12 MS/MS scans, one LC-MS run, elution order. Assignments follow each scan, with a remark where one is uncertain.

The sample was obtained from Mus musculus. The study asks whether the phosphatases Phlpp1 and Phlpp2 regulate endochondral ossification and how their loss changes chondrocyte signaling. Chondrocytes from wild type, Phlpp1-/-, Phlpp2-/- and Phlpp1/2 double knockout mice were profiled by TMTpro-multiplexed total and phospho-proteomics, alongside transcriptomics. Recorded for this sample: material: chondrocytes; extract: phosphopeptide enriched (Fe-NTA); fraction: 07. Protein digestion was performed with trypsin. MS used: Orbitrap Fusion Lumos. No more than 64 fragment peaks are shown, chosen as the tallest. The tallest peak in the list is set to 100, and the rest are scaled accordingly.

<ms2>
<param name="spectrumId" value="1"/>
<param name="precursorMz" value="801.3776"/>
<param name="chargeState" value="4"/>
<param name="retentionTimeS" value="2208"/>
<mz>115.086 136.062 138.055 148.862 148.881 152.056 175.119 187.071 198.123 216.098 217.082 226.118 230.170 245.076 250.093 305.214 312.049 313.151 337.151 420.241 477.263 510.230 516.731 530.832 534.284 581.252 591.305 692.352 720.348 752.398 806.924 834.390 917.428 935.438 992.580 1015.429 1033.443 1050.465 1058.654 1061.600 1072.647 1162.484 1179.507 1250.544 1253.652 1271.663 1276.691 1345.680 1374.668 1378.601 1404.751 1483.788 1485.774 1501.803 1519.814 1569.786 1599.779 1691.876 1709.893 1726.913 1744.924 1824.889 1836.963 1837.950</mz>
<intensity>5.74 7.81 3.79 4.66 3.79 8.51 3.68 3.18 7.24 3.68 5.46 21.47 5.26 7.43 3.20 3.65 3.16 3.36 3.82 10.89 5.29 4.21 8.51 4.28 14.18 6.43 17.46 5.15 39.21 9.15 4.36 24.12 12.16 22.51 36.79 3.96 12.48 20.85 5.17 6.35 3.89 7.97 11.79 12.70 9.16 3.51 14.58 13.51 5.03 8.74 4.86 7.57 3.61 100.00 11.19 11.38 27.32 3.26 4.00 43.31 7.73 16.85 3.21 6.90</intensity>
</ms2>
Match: [TMTpro]-DGGGENTDEAQPQPQSQS[Phospho]PSSNK[TMTpro]R
Confidence: 98%
Mods: a TMTpro tag on the N-terminus, phosphorylation on S18 and a TMTpro tag on K23
Molecular formula: C114[13C]14H207N36[15N]4O53P
Matched intensity: 74%
Protein match: Serine/threonine-protein phosphatase 2A 56 kDa regulatory subunit (Ppp2r5d, Q7TNL5)
Annotation: 1501.803 is y11-98, 1726.913 is y13-98, 720.348 is b5, 992.580 is y6, 1599.779 is y11, 834.390 is b6, 935.438 is b7, 226.118 is internal QP, 1050.465 is b8, 591.305 is b4, 1824.889 is y13, 1276.691 is y9-98, 534.284 is b3, 1250.544 is b10, 1033.443 is b8-17, 917.428 is b7-18, 1179.507 is b9, 420.241 is b1, 1378.601 is b11, 1162.484 is b9-17, 245.076 is internal DE, 198.123 is internal QP-28, 1061.600 is y7-98, 217.082 is internal TD, 477.263 is b2, 692.352 is a5, 1374.668 is y9, 1404.751 is y10-98, 175.119 is y1, 216.098 is internal NT, 305.214 is whole tag, 313.151 is internal PQS, 187.071 is internal GE

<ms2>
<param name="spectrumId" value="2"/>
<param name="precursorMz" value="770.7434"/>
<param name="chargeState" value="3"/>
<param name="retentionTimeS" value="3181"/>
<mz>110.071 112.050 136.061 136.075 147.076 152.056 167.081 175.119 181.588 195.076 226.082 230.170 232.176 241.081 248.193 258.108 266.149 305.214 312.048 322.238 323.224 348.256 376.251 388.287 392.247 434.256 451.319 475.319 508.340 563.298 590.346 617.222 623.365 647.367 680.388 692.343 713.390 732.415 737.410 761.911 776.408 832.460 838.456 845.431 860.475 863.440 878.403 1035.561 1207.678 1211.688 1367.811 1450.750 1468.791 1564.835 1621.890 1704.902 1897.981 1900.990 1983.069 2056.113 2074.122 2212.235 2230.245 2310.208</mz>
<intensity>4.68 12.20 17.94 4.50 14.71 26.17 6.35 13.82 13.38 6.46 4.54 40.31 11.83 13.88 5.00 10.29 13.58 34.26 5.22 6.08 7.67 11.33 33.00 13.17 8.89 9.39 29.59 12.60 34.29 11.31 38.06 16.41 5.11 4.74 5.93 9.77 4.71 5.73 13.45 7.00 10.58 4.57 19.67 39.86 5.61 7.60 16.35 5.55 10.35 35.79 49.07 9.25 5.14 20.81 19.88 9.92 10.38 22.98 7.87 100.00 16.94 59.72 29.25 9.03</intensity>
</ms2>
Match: [TMTpro]-AVN[Deamidated]GES[Phospho]PK[TMTpro]TGGDGK[TMTpro]
Confidence: 90%
Mods: a TMTpro tag on the N-terminus, deamidation on N3, phosphorylation on S6, a TMTpro tag on K8 and a TMTpro tag on K14
Molecular formula: C77[13C]21H164N19[15N]6O35P
Matched intensity: 34%
Protein match: Centrosomal protein of 170 kDa (Cep170, Q6A065)
Annotation: 1367.811 is y8, 845.431 is b6-98, 590.346 is b3, 508.340 is y2, 305.214 is whole tag, 376.251 is b1, 451.319 is y1, 838.456 is y6, 737.410 is y5, 475.319 is b2, 348.256 is a1, 776.408 is b5, 1704.902 is b12-98, 2310.208 is p, 680.388 is y4, 860.475 is internal PK[TMTpro]TGGD, 623.365 is y3, 647.367 is b4

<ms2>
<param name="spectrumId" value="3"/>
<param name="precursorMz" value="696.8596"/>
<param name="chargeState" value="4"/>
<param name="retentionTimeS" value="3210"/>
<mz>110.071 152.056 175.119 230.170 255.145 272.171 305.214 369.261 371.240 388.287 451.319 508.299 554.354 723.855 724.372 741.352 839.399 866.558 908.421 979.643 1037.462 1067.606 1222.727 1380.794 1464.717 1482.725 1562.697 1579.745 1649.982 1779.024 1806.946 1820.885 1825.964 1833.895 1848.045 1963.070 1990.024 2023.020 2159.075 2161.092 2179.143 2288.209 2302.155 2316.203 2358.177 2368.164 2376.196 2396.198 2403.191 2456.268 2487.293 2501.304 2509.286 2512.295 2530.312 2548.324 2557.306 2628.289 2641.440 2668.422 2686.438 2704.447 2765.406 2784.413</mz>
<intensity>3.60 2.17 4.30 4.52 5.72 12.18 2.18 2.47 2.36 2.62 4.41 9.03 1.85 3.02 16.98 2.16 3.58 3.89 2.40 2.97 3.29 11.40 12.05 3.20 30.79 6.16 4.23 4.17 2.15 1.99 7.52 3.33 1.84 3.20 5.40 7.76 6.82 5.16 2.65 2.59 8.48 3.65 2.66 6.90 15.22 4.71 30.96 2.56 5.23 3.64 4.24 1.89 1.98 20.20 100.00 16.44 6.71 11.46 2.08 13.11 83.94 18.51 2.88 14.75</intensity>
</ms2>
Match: [TMTpro]-K[TMTpro]EIQN[Deamidated]GT[Phospho]LRESDSEHVPR
Confidence: 90%
Mods: a TMTpro tag on the N-terminus, a TMTpro tag on K1, deamidation on N5 and phosphorylation on T7
Molecular formula: C102[13C]14H193N30[15N]4O42P
Matched intensity: 29%
Protein match: Kinectin (Ktn1, Q61595)
Annotation: 1464.717 is y13-98, 724.372 is y6, 2784.413 is p, 272.171 is y2, 1222.727 is b5, 508.299 is y4, 2179.143 is b14-98, 1963.070 is b12-98, 2316.203 is b15-98, 255.145 is y2-17, 1848.045 is b11-98, 175.119 is y1, 1562.697 is y13, 1579.745 is y14-98, 866.558 is b2, 110.071 is immonium H, 839.399 is y7, 1820.885 is y16-98, 1037.462 is y9-18, 979.643 is b3, 369.261 is b1^2+, 908.421 is y8-18, 371.240 is y3, 305.214 is whole tag, 554.354 is b4^2+

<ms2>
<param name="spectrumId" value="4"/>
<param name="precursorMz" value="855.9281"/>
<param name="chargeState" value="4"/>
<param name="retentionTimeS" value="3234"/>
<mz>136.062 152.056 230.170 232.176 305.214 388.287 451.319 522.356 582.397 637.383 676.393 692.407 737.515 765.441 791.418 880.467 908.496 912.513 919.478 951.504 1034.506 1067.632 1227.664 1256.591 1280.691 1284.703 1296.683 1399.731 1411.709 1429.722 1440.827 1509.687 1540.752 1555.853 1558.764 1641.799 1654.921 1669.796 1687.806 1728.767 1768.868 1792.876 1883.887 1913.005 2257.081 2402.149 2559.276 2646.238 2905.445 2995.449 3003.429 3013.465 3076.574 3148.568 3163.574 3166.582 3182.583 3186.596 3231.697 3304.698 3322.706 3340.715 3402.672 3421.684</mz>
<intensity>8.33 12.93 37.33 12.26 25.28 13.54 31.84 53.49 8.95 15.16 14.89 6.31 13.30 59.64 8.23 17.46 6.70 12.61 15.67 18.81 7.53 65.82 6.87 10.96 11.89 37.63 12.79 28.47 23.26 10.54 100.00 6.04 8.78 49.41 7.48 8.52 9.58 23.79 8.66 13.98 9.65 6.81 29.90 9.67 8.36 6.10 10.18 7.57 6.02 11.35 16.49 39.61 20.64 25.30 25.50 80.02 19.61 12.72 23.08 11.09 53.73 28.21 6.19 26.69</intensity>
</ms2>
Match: no confident match

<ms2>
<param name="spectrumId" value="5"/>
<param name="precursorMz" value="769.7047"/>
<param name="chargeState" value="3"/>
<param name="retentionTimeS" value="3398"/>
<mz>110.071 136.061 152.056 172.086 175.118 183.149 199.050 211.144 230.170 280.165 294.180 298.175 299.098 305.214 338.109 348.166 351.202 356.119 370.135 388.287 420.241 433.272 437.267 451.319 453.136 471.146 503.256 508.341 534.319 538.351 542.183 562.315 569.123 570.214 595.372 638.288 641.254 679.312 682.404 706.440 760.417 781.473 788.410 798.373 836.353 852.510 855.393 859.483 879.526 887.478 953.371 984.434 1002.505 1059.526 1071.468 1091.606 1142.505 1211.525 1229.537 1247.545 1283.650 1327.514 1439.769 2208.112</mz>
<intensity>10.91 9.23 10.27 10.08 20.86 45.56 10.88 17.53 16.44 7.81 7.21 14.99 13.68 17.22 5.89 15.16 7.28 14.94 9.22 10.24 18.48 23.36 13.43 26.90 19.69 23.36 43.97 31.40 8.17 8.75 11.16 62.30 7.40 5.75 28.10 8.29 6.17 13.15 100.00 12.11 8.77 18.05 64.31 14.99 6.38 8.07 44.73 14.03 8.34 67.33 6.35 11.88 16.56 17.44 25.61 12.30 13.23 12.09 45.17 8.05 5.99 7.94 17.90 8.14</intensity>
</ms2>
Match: [TMTpro]-QEPEVN[Deamidated]GGS[Phospho]GDAVSSGK[TMTpro]
Confidence: 90%
Mods: a TMTpro tag on the N-terminus, deamidation on N6, phosphorylation on S9 and a TMTpro tag on K17
Molecular formula: C80[13C]14H154N21[15N]4O39P
Matched intensity: 42%
Protein match: Nuclear autoantigenic sperm protein (Nasp, Q99MD9)
Annotation: 682.404 is y4, 887.478 is b5, 788.410 is b4, 562.315 is b2, 508.341 is y2, 595.372 is y3, 451.319 is y1, 433.272 is b1, 781.473 is y5, 1059.526 is b7, 305.214 is whole tag, 1002.505 is b6, 859.483 is a5, 760.417 is a4, 534.319 is a2, 852.510 is y6

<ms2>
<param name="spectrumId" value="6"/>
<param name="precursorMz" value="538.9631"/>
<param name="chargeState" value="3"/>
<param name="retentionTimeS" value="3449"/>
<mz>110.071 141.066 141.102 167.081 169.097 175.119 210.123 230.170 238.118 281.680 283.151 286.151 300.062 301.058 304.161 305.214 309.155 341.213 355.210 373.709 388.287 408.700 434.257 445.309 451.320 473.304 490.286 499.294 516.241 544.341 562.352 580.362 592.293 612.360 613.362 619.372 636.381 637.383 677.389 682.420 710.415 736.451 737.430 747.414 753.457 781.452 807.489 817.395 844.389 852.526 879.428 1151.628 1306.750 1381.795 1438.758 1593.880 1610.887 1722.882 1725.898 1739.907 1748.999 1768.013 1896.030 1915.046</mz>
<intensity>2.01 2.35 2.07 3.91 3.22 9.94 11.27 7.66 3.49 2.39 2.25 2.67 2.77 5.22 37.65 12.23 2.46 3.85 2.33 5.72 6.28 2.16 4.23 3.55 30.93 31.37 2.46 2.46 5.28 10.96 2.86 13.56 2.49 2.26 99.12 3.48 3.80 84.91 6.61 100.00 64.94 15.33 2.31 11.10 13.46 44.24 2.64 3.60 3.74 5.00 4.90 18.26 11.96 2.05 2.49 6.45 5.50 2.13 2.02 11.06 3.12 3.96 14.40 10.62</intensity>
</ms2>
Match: [TMTpro]-PAAS[Phospho]PAVGEK[TMTpro]
Confidence: 99%
Mods: a TMTpro tag on the N-terminus, phosphorylation on S4 and a TMTpro tag on K10
Molecular formula: C56[13C]14H118N13[15N]4O23P
Matched intensity: 53%
Protein match: CLK4-associating serine/arginine rich protein (Clasrp, Q8CFC7)
Annotation: 613.362 is b4-98, 637.383 is y3, 710.415 is b5-98, 781.452 is b6-98, 473.304 is b2, 451.320 is y1, 736.451 is y4, 580.362 is y2, 305.214 is whole tag, 544.341 is b3, 879.428 is b6, 445.309 is a2, 619.372 is y3-18, 169.097 is internal PA, 562.352 is y2-18, 807.489 is y5, 281.680 is y2-18^2+, 141.102 is internal PA-28

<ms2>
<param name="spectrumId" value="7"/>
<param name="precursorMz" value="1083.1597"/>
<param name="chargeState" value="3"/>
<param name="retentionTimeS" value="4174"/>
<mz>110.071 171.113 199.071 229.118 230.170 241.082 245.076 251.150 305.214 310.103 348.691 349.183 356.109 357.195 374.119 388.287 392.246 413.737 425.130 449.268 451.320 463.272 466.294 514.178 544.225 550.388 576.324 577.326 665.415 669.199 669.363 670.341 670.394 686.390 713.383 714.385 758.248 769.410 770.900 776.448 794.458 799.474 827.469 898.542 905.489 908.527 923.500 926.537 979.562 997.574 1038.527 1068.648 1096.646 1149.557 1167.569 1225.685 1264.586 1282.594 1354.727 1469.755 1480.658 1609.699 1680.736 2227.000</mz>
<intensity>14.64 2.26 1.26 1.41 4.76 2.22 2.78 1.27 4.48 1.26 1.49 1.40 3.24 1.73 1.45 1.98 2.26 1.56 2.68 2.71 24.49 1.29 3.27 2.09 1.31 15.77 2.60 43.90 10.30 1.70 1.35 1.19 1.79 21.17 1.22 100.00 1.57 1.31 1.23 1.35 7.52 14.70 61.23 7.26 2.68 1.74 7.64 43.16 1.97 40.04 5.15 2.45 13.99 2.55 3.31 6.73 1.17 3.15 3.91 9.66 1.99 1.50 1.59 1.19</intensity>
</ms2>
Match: [TMTpro]-SGQHLVAVEEDAES[Phospho]EDEDEEDVK[TMTpro]
Confidence: 99%
Mods: a TMTpro tag on the N-terminus, phosphorylation on S14 and a TMTpro tag on K23
Molecular formula: C119[13C]14H210N29[15N]4O58P
Matched intensity: 93%
Protein match: Nucleophosmin (Npm1, Q61937)
Annotation: 714.385 is b4, 827.469 is b5, 577.326 is b3, 926.537 is b6, 997.574 is b7, 451.320 is y1, 686.390 is a4, 550.388 is y2, 799.474 is a5, 110.071 is immonium H, 1096.646 is b8, 665.415 is y3, 1469.755 is b11, 923.500 is y5, 794.458 is y4, 898.542 is a6, 1225.685 is b9, 1038.527 is y6, 305.214 is whole tag, 1354.727 is b10, 1167.569 is y7, 356.109 is internal EED-18, 1282.594 is y8, 245.076 is internal ED, 449.268 is b2, 905.489 is y5-18, 1149.557 is y7-18, 1068.648 is a8, 171.113 is internal VA, 392.246 is b1, 1480.658 is y10-98, 979.562 is b7-18, 908.527 is b6-18, 1680.736 is y12-98, 1609.699 is y11-98, 348.691 is b4-18^2+, 374.119 is internal EED, 229.118 is internal VE, 349.183 is b4-17^2+, 776.448 is y4-18, 251.150 is internal HL, 770.900 is b12^2+, 2227.000 is b18-98, 1264.586 is y8-18

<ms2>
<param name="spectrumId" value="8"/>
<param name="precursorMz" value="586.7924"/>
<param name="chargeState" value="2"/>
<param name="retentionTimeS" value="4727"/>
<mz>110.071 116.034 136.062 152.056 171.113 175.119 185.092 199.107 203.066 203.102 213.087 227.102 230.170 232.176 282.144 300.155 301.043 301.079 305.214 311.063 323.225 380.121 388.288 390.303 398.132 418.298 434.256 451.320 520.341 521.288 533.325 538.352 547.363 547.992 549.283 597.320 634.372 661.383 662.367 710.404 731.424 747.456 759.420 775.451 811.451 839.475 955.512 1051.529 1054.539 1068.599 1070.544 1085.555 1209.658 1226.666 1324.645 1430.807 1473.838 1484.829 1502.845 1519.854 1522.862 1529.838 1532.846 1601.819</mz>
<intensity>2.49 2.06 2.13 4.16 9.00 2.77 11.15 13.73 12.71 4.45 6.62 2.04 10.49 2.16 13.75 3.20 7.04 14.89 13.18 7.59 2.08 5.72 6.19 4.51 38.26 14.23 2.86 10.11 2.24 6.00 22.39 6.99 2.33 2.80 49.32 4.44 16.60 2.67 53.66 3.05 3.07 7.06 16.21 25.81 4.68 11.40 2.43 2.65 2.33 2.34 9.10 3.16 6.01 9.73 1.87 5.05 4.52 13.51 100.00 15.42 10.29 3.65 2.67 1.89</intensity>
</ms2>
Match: [TMTpro]-DEILPTT[Phospho]
Confidence: 50%
Not ruled out: [TMTpro]-DEILPT[Phospho]T (45%)
Same sequence; the site is what is uncertain.
Protein match: Small ribosomal subunit protein uS3 (Rps3, P62908)
Annotation, assuming the first: 662.367 is b3, 549.283 is b2, 398.132 is y3, 775.451 is b4, 634.372 is a3, 301.079 is y2, 305.214 is whole tag, 747.456 is a4, 521.288 is a2, 380.121 is y3-18, 203.102 is y2-98, 300.155 is y3-98

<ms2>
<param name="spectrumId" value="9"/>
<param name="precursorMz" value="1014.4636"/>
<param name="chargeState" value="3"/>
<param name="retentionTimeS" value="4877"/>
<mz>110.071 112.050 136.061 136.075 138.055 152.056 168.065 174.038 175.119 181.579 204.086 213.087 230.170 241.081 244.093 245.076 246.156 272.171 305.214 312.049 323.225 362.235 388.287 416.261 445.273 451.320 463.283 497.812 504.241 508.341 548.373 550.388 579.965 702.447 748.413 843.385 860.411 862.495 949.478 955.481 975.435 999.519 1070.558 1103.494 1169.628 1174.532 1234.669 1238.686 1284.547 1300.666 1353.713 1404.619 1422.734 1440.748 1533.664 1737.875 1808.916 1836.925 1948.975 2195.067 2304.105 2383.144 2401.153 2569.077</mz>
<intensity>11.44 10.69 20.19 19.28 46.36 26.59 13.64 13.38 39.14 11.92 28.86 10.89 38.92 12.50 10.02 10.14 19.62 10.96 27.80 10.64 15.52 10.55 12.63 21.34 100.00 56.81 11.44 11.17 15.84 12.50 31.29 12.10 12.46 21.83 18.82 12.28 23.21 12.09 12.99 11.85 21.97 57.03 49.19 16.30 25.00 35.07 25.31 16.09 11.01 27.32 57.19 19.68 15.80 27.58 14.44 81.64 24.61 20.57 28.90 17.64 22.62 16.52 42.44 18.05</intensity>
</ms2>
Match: [TMTpro]-DSLS[Phospho]DAGTYTIETEAQDQEVEEAR
Confidence: 50%
Not ruled out: [TMTpro]-DS[Phospho]LSDAGTYTIETEAQDQEVEEAR (25%); [TMTpro]-DSLSDAGTY[Phospho]TIETEAQDQEVEEAR (15%)
Same sequence; the site is what is uncertain.
Protein match: Centrosomal protein of 170 kDa protein B (Cep170b, Q80U49)
Annotation, assuming the first: 175.119 is y1, 1174.532 is y10, 305.214 is whole tag, 860.411 is y7, 975.435 is y8, 1404.619 is y12, 246.156 is y2, 136.075 is immonium Y, 1103.494 is y9, 504.241 is y4, 1533.664 is y13, 843.385 is y7-17

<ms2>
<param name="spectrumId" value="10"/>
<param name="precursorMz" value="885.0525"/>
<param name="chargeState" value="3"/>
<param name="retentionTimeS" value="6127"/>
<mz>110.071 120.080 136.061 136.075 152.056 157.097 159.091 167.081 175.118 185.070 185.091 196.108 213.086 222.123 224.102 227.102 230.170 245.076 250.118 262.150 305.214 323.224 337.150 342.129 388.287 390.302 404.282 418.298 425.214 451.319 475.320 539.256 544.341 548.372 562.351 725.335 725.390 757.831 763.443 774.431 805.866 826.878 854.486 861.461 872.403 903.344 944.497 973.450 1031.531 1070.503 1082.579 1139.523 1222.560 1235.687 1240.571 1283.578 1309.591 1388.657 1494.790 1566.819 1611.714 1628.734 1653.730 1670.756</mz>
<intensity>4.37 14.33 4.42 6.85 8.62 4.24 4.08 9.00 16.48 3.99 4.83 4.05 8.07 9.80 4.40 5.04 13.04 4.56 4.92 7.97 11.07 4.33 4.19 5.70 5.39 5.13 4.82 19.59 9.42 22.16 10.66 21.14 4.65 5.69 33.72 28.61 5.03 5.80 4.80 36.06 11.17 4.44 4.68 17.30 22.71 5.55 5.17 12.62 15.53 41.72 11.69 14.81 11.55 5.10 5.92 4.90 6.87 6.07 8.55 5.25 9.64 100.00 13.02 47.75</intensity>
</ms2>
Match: [TMTpro]-LGSPDSTS[Phospho]PSTS[Phospho]PTFWNYSR with an M+2 precursor
Confidence: 65%
Not ruled out: [TMTpro]-LGSPDST[Phospho]SPSTS[Phospho]PTFWNYSR with an M+2 precursor (15%); [TMTpro]-LGSPDSTSPS[Phospho]TS[Phospho]PTFWNYSR with an M+2 precursor (15%)
Same sequence; the site is what is uncertain.
Protein match: Transmembrane protein 209 (Tmem209, Q8BRG8)
Annotation, assuming the first: 1070.503 is y8, 774.431 is b5, 562.351 is b3, 725.335 is y5, 872.403 is y6, 539.256 is y4, 418.298 is b1, 861.461 is b6, 175.118 is y1, 1031.531 is b8-98, 1139.523 is y9-98, 120.080 is immonium F, 973.450 is y7, 305.214 is whole tag, 475.320 is b2, 425.214 is y3, 167.081 is internal SP-18, 213.086 is internal PD, 262.150 is y2, 136.075 is immonium Y, 1240.571 is y10-98, 944.497 is b7-18, 390.302 is a1, 185.091 is internal SP, 544.341 is b3-18, 157.097 is internal SP-28, 159.091 is immonium W

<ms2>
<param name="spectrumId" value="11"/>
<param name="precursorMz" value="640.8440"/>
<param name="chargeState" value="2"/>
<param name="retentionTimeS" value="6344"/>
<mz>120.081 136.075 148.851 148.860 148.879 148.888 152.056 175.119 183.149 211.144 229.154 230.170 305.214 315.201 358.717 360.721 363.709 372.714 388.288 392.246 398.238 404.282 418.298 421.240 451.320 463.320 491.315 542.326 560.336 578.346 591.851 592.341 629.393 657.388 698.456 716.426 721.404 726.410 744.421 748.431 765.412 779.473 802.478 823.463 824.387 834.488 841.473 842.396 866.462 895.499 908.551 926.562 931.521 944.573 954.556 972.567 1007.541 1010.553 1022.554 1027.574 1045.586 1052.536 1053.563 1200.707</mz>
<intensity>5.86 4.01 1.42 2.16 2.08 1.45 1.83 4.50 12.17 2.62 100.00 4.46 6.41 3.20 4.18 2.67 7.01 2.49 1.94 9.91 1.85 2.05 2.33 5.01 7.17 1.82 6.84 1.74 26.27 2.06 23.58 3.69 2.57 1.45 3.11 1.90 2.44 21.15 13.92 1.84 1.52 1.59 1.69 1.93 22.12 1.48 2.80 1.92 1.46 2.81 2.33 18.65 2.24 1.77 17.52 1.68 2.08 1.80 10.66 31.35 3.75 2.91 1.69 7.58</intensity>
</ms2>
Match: [TMTpro]-SVSPS[Phospho]PLPL
Confidence: 55%
Not ruled out: [TMTpro]-SVS[Phospho]PSPLPL (40%)
Same sequence; the site is what is uncertain.
Protein match: Kinesin-like protein KIF23 (Kif23, E9Q5G3)
Annotation, assuming the first: 229.154 is y2, 560.336 is b3-18, 591.851 is p-98^2+, 824.387 is b5-18, 954.556 is b7-98, 744.421 is b5-98, 392.246 is b1, 491.315 is b2, 305.214 is whole tag, 1052.536 is b7, 841.473 is b6-98, 211.144 is y2-18, 578.346 is b3, 842.396 is b5, 463.320 is a2, 657.388 is b4-18

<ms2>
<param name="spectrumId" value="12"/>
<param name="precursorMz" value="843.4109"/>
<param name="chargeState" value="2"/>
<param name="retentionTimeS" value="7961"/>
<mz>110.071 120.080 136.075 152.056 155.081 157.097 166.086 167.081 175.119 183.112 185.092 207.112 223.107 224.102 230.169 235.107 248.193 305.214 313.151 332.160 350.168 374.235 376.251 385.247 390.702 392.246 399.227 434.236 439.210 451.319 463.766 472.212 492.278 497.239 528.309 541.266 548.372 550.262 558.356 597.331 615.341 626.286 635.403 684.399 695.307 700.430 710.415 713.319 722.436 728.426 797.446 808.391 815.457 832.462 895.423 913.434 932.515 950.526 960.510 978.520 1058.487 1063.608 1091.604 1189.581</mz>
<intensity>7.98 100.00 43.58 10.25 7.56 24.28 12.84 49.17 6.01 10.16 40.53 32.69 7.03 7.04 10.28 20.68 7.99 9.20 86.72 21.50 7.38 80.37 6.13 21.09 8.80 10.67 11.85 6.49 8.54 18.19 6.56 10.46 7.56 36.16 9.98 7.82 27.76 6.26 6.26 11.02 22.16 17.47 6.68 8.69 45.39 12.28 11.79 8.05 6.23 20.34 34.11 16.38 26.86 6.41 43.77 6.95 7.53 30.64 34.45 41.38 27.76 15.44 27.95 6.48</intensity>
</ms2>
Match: [TMTpro]-S[Phospho]PGSISYLPSFF
Confidence: 99%
Mods: a TMTpro tag on the N-terminus and phosphorylation on S1
Molecular formula: C71[13C]7H114N13[15N]2O24P
Matched intensity: 63%
Protein match: Nuclear receptor corepressor 1 (Ncor1, Q60974)
Annotation: 120.080 is immonium F, 313.151 is y2, 167.081 is internal PS-18, 695.307 is b4-18, 895.423 is b6-18, 136.075 is immonium Y, 978.520 is b7-98, 185.092 is internal PS, 497.239 is y4, 207.112 is internal SF-28, 1091.604 is b8-98, 1058.487 is b7-18, 815.457 is b6-98, 157.097 is internal PS-28, 615.341 is b4-98, 332.160 is internal PSF, 235.107 is internal SF, 728.426 is b5-98, 626.286 is b3, 808.391 is b5-18, 166.086 is y1, 472.212 is b1, 528.309 is b3-98, 305.214 is whole tag, 713.319 is b4, 541.266 is a2, 155.081 is internal PG, 913.434 is b6, 1189.581 is b8